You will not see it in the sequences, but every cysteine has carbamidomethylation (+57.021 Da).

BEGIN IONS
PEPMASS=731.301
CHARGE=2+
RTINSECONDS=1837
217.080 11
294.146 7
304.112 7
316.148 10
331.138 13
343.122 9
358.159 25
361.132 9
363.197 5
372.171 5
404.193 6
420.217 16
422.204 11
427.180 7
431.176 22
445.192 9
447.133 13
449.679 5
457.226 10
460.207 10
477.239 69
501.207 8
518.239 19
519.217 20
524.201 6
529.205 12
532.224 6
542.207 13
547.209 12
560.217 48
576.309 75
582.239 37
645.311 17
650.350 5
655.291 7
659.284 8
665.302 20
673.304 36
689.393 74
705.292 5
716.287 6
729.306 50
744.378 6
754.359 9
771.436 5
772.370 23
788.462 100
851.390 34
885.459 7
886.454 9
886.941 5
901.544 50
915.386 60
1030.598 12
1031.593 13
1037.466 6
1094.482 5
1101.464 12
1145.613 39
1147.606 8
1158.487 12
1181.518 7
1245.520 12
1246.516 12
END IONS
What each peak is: 217.080 = b2 | 294.146 = y2 | 304.112 = b3 | 331.138 = internal-SGW | 343.122 = b4-H2O | 361.132 = b4 | 404.193 = y3-H2O | 422.204 = y3 | 449.679 = y6-NH3(2+) | 518.239 = y4-CH4SO | 519.217 = a5 | 529.205 = b5-H2O | 547.209 = b5 | 582.239 = y4 | 665.302 = y5-CH4SO | 729.306 = y5 | 851.390 = y6-CH4SO | 915.386 = y6 | 1037.466 = y7-CH4SO | 1094.482 = y8-CH4SO | 1101.464 = y7 | 1158.487 = y8 | 1181.518 = y9-CH4SO | 1245.520 = y9 | 1246.516 = y9 iso1
ID: SESGWWFCQM(+15.99)K
Conf.: 0.99
Modifications: oxidation on M10 | Elemental formula: C65H88N16O19S2 | Monoisotopic mass: 1460.5853 Da | Matched intensity: 34% | Cleavages seen: 8 of 10 | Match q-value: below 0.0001 | Protein match: Neutrophil cytosol factor 1 (Ncf1, Q09014) | Residues: 189-199 | Protein's organism: Mus musculus
Likely also present: SDIDEIVLVGGSTR (2+), giving 316.148 = b3 | 363.197 = y3 | 420.217 = y4 | 431.176 = b4 | 477.239 = y5 | 560.217 = b5 | 576.309 = y6 | 673.304 = b6 | 689.393 = y7 | 772.370 = b7 | 788.462 = y8 | 885.459 = b8 | 901.544 = y9 | 1145.613 = y11

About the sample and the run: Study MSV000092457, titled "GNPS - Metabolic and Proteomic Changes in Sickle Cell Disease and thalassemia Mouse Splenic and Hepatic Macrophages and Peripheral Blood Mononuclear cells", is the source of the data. Species sampled: Mus musculus. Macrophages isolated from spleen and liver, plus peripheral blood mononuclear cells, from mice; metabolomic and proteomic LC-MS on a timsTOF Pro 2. Sample conditions: material: spleen macrophages; health: beta-thalassemia; genotype: Hbbth3/+ (heterozygous beta1/beta2 globin deletion). Protease for the digest: trypsin. The spectra were recorded on timsTOF Pro 2.